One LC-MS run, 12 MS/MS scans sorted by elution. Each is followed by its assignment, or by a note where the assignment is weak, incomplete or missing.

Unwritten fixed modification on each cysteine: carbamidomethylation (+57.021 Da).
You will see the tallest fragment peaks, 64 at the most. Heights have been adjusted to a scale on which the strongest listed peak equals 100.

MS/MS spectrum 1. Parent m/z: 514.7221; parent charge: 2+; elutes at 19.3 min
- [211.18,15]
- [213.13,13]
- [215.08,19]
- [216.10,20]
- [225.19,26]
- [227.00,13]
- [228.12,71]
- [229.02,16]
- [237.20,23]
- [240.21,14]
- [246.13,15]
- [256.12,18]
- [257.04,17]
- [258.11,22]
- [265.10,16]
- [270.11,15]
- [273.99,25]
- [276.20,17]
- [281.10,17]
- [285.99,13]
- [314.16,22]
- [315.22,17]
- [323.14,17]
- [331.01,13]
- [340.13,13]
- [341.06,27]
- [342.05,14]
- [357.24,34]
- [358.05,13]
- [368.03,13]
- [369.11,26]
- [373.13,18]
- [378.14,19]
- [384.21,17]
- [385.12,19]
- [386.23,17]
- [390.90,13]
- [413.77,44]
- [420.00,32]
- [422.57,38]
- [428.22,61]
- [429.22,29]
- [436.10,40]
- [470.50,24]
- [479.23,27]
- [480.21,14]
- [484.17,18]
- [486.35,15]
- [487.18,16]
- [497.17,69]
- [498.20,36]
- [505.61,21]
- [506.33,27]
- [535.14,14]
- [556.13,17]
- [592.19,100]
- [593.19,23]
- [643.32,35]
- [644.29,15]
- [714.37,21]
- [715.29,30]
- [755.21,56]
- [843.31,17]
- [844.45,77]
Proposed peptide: DGTYGVCEK
Confidence: 99%
What each peak is: 592.19 is y5; 755.21 is y6; 436.10 is y3; 273.99 is b3; 258.11 is y2-H2O; 505.61 is precursor-H2O++; 378.14 is y6++; 276.20 is y2; 246.13 is a3; 535.14 is y4

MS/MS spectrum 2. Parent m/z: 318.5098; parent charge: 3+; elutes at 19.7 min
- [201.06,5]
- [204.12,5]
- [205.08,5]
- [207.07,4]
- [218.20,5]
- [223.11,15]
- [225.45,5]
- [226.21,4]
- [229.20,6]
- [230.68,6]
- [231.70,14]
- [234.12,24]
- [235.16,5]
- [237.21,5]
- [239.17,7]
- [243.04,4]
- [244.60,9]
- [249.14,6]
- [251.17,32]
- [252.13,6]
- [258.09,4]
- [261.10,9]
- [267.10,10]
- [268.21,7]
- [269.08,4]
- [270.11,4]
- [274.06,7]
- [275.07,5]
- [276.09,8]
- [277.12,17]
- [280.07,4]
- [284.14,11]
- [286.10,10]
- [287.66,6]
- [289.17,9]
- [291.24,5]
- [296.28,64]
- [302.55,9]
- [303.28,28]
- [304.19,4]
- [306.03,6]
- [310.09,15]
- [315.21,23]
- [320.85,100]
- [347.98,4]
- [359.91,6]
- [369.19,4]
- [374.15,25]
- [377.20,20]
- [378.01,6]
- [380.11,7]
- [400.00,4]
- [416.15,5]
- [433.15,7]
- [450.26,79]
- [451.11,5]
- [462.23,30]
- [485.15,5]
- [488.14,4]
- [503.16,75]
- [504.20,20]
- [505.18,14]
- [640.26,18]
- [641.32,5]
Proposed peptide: SILHEAQR
Confidence: 98%
What each peak is: 320.85 is y5++; 503.16 is y4; 296.28 is b3-H2O; 303.28 is y2; 374.15 is y3; 504.20 is y4 isotope; 377.20 is y6++; 640.26 is y5; 286.10 is a3 or y2-NH3; 641.32 is y5 isotope; 201.06 is b2

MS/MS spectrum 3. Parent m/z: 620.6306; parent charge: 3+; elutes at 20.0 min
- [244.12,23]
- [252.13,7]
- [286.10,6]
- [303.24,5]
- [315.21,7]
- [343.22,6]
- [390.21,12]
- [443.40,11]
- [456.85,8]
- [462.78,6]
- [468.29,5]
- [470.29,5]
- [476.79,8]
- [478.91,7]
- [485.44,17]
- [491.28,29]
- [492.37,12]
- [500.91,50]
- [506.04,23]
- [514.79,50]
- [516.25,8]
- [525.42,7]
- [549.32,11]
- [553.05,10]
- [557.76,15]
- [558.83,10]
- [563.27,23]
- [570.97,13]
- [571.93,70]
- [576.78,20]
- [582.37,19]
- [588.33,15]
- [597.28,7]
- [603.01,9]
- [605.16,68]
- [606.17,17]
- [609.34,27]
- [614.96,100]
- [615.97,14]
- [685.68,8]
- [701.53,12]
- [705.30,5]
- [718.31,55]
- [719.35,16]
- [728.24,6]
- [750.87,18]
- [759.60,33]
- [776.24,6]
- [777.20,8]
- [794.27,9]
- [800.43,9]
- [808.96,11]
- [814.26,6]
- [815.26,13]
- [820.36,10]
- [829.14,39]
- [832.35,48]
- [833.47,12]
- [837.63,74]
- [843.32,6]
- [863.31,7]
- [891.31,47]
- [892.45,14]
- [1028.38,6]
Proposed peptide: DAGVDRYNHNLNTSQR
Confidence: 99%
What each peak is: 837.63 is y14++; 571.93 is b10++; 605.16 is y5; 718.31 is y6; 514.79 is b9++; 832.35 is y7; 891.31 is b8; 759.60 is y12++; 491.28 is y4; 244.12 is b3; 582.37 is y15+++; 606.17 is y5 isotope; 485.44 is y8++; 719.35 is y6 isotope; 892.45 is b8 isotope; 390.21 is y3; 833.47 is y7 isotope; 492.37 is y4 isotope; 808.96 is y13++; 777.20 is b7; 597.28 is b6-NH3; 1028.38 is b9; 814.26 is y7-H2O; 843.32 is b15++; 343.22 is b4; 286.10 is y2-NH3

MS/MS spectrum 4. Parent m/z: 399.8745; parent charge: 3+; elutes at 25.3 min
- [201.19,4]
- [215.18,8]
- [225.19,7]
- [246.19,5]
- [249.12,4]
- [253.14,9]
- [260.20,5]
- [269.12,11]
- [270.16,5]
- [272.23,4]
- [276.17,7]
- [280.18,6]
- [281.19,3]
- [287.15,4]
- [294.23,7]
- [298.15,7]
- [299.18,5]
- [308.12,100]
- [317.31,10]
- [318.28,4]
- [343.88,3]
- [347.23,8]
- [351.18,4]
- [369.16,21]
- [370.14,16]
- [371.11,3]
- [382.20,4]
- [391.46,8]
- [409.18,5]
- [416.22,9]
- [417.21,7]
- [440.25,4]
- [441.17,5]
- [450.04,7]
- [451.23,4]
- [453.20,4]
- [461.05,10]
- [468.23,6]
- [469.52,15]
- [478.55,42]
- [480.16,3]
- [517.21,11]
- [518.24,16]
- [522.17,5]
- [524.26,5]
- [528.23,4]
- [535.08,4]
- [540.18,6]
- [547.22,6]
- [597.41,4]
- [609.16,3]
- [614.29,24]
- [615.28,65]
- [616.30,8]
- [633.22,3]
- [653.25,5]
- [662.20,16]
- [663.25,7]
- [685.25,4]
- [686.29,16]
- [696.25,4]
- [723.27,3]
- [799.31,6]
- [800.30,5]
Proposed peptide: ELGVHDAESLK
Confidence: 99%
What each peak is: 478.55 is y9++; 518.24 is b5-H2O; 662.20 is y6; 469.52 is b9++ or y9-H2O++; 269.12 is b5++; 517.21 is b10-H2O++; 317.31 is b6-H2O++; 347.23 is y3; 215.18 is a2; 663.25 is y6 isotope; 799.31 is y7; 547.22 is y5; 260.20 is y2

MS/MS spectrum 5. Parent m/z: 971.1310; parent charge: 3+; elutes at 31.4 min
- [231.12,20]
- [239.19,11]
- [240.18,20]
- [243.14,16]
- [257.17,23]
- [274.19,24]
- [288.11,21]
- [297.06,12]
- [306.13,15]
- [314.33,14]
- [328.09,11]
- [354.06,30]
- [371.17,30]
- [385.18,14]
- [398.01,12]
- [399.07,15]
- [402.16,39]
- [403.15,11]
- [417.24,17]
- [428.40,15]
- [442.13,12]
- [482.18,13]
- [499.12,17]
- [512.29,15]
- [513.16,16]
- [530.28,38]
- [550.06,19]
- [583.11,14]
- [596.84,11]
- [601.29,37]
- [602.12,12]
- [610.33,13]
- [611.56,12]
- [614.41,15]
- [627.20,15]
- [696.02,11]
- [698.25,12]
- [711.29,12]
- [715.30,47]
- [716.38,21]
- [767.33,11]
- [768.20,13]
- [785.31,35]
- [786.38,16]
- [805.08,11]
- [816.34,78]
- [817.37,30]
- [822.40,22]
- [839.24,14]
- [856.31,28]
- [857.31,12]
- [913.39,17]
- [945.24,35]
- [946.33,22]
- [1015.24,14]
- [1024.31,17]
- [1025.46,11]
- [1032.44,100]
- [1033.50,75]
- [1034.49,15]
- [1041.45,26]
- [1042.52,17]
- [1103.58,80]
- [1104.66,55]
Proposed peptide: KQNQQSAAGQGQFGTEFASETNAQQVR isolated at M+1
Confidence: 90%
What each peak is: 1032.44 is y9; 1103.58 is y10; 816.34 is y7; 1033.50 is y9 isotope; 1104.66 is y10 isotope; 715.30 is y6; 402.16 is y3; 530.28 is y4; 601.29 is y5; 945.24 is y8; 785.31 is b7; 371.17 is b3; 817.37 is y7 isotope; 856.31 is b8; 1041.45 is b10; 274.19 is y2; 946.33 is y8 isotope; 716.38 is y6 isotope; 913.39 is b9; 1042.52 is b10 isotope; 499.12 is b4; 786.38 is b7 isotope; 627.20 is b5; 314.33 is b5++; 385.18 is y3-NH3; 482.18 is b4-NH3; 857.31 is b8 isotope; 602.12 is y5 isotope; 403.15 is y3 isotope; 767.33 is b7-H2O

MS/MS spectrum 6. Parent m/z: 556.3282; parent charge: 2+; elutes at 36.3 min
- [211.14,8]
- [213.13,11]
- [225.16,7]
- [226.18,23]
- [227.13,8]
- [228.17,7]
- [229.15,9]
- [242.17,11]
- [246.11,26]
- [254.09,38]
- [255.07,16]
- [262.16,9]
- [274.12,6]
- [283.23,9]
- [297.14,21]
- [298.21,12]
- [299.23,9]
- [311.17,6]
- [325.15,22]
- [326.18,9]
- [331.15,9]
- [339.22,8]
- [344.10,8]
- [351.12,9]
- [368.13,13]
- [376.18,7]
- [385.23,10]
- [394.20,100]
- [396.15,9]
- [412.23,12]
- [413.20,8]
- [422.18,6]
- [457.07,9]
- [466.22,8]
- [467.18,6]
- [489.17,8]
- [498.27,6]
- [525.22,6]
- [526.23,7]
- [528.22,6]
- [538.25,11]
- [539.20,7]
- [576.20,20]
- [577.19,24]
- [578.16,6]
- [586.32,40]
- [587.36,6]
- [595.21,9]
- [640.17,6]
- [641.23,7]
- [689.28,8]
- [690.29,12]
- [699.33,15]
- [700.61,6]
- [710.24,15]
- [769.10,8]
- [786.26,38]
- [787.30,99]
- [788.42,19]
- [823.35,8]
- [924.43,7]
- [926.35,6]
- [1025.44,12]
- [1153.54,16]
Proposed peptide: ANGGLLPIQTK
Confidence: 90%
What each peak is: 586.32 is y5; 226.18 is b3-NH3; 699.33 is y6; 385.23 is a5; 396.15 is b5-NH3; 283.23 is b4-NH3; 489.17 is y4; 376.18 is y3; 526.23 is b6; 225.16 is b3-H2O; 587.36 is y5 isotope; 498.27 is a6

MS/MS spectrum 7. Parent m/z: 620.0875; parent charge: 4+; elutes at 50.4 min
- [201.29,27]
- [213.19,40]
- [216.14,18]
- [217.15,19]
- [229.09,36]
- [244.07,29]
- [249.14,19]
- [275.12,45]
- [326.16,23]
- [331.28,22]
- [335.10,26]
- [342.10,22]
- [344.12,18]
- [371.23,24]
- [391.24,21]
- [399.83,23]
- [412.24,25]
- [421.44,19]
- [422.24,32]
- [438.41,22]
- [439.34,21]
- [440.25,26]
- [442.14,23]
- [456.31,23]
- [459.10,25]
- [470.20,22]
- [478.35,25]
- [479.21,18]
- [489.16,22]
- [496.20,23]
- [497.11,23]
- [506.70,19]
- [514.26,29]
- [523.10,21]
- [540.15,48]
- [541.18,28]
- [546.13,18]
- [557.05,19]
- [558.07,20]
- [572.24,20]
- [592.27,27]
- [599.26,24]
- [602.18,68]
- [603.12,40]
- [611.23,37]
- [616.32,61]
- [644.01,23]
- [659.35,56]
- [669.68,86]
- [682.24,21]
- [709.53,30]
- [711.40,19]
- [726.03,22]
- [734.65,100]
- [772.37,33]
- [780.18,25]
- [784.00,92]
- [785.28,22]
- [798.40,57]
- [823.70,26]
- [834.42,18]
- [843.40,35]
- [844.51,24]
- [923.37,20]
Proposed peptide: TPLTTINGLVEGLNSHTIPEDKK
Confidence: 90%
What each peak is: 734.65 is y13++; 784.00 is y14++; 669.68 is y12++; 616.32 is y5; 798.40 is b8; 275.12 is y2; 514.26 is b5; 496.20 is b5-H2O; 711.40 is y6-H2O

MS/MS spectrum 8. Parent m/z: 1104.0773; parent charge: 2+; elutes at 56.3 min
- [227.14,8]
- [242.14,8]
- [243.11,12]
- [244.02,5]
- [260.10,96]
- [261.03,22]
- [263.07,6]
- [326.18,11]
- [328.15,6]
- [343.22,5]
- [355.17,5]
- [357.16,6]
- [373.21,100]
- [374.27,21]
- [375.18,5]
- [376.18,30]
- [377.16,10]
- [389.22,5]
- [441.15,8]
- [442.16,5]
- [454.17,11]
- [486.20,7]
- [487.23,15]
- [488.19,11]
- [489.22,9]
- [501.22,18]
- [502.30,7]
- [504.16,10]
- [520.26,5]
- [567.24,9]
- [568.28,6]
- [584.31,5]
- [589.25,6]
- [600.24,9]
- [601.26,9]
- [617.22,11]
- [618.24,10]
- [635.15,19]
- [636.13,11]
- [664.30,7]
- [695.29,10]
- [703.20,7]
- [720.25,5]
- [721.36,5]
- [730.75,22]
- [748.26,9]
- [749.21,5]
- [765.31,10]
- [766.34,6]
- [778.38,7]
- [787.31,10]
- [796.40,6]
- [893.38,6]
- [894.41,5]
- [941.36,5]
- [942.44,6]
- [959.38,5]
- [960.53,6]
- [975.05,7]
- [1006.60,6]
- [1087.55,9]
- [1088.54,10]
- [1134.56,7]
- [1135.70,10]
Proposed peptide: MQLFDLPLDQLQTYKPEK
Confidence: 99%
What each peak is: 373.21 is y3 or b3; 260.10 is b2; 635.15 is b5; 501.22 is y4; 243.11 is b2-NH3; 617.22 is b5-H2O; 636.13 is b5 isotope; 765.31 is y6; 748.26 is b6; 242.14 is b2-H2O; 664.30 is y5; 1134.56 is y9; 1006.60 is y8; 766.34 is y6 isotope; 893.38 is y7; 720.25 is a6; 749.21 is b6 isotope; 941.36 is b8-NH3; 520.26 is b4

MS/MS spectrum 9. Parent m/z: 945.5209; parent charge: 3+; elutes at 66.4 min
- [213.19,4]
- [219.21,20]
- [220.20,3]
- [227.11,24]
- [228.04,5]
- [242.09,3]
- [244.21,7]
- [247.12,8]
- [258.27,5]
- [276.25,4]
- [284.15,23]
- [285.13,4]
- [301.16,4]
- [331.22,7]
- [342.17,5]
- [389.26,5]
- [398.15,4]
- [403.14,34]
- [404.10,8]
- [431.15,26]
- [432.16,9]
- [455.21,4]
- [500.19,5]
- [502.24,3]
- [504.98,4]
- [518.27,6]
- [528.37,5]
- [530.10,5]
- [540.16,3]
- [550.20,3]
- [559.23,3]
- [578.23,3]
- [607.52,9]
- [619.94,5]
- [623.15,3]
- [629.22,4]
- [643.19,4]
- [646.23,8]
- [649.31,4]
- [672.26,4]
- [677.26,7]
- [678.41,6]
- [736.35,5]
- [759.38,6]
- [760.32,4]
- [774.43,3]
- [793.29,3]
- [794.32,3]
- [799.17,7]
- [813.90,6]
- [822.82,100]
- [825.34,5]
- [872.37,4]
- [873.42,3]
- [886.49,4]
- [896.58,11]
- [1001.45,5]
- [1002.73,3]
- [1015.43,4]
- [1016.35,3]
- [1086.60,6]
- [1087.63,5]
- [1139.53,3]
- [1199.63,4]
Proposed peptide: IAHSTLLGMTNVPATQLAETLIDISPK
Confidence: 99%
What each peak is: 227.11 is y2-NH3; 896.58 is y17-H2O++ or a9; 331.22 is y3; 799.17 is y15++; 244.21 is y2; 1086.60 is y10; 736.35 is b7; 1087.63 is y10 isotope; 1015.43 is y9; 1199.63 is y11; 886.49 is y8; 672.26 is y6; 559.23 is y5; 1016.35 is y9 isotope; 1139.53 is b11

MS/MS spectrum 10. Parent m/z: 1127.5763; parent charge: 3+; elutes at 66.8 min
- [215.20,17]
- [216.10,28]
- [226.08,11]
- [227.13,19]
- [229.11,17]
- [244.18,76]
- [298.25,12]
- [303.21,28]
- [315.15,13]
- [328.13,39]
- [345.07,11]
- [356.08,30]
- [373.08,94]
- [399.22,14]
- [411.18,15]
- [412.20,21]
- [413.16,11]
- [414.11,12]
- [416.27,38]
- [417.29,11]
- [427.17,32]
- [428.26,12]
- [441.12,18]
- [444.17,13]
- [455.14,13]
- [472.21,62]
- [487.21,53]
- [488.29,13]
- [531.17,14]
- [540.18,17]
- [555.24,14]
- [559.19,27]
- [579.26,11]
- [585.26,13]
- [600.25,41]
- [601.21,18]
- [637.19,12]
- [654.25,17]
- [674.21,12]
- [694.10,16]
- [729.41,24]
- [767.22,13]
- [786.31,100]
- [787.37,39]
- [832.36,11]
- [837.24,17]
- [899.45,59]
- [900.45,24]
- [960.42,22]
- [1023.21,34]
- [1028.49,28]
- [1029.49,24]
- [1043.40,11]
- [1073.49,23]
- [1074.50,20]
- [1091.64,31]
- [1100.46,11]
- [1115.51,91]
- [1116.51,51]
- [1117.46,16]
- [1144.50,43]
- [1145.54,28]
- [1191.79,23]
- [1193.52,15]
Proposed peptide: NEEVLSLLTSIHPGIQVIEDDIQYDFHQK
Confidence: 90%
What each peak is: 373.08 is b3; 244.18 is b2; 472.21 is b4; 1023.21 is y17++; 1091.64 is y18++; 356.08 is b3-NH3; 216.10 is a2; 559.19 is y4; 1191.79 is y20++; 412.20 is y3; 227.13 is b2-NH3; 654.25 is b6-H2O; 837.24 is y6; 1193.52 is y9; 585.26 is b5; 455.14 is b4-NH3; 444.17 is a4; 674.21 is y5; 226.08 is b2-H2O; 345.07 is a3

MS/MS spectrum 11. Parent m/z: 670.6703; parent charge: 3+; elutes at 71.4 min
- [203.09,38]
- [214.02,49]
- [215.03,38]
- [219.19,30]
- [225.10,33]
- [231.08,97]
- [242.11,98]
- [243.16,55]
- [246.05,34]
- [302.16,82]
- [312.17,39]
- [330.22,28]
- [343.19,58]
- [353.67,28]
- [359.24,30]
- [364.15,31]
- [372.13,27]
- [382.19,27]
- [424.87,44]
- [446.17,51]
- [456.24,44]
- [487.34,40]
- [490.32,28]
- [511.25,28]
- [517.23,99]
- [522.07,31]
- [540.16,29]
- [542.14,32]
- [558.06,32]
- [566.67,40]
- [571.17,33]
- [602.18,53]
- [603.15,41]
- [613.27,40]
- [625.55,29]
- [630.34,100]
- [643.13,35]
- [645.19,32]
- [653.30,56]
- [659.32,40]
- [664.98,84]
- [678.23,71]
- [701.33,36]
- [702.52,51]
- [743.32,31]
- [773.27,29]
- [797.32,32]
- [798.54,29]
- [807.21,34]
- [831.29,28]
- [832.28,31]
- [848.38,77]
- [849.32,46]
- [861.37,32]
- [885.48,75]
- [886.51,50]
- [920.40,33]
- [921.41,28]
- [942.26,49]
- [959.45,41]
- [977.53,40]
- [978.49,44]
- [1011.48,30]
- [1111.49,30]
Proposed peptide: VMENM(ox)DAIIEFVDQLVK
Confidence: 60%
Competing matches: VM(ox)ENMDAIIEFVDQLVK, probability 35%
What each peak is under the best match: 517.23 is b9++; 231.08 is b2; 664.98 is precursor-H2O+++; 848.38 is y7; 602.18 is y5; 849.32 is y7 isotope; 977.53 is y8; 487.34 is y4; 203.09 is a2; 701.33 is y6; 807.21 is b7; 246.05 is y2; 920.40 is b8; 359.24 is y3; 831.29 is y7-NH3

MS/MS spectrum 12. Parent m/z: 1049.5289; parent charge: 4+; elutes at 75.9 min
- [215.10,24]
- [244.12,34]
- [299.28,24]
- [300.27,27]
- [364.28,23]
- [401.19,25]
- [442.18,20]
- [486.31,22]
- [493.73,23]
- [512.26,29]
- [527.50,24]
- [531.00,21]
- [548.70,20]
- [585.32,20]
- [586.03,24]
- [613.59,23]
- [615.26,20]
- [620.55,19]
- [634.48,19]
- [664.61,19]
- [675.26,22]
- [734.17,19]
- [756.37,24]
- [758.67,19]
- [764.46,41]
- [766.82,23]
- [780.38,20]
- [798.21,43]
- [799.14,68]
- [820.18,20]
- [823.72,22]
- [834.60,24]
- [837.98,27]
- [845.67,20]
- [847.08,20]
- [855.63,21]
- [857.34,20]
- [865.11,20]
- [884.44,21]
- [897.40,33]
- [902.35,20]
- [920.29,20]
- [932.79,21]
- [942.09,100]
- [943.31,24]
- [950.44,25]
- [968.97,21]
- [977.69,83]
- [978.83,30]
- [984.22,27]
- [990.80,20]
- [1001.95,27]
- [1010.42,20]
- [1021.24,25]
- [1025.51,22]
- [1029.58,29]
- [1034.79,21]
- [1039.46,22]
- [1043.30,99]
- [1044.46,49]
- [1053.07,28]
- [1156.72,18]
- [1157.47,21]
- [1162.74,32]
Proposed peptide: VLGTDVSETLM(ox)VGDNYATDIMAGINAGMDTLLVHTGVTKR
Confidence: 80%
Competing matches: VLGTDVSETLMVGDNYATDIM(ox)AGINAGMDTLLVHTGVTKR, probability 10%
What each peak is under the best match: 942.09 is y18++ or b18++; 1043.30 is y20++; 977.69 is y19++; 798.21 is y7; 764.46 is y14++; 897.40 is y8; 1157.47 is y22++ or b22++; 780.38 is y7-H2O; 1010.42 is y9; 902.35 is b9; 585.32 is b6

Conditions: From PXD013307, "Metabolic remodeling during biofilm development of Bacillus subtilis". Biological source: Bacillus subtilis subsp. subtilis NCIB 3610 = ATCC 6051 = DSM 10. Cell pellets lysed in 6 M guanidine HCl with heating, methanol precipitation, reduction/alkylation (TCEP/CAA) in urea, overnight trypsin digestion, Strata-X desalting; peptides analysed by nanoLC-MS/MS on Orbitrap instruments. Sample details: strain: NCIB 3610; material: pellicle biofilm cells; time: 28 h. Cleavage enzyme: trypsin. Peptides were fragmented with HCD. Fragment tolerance: 0.5 m/z.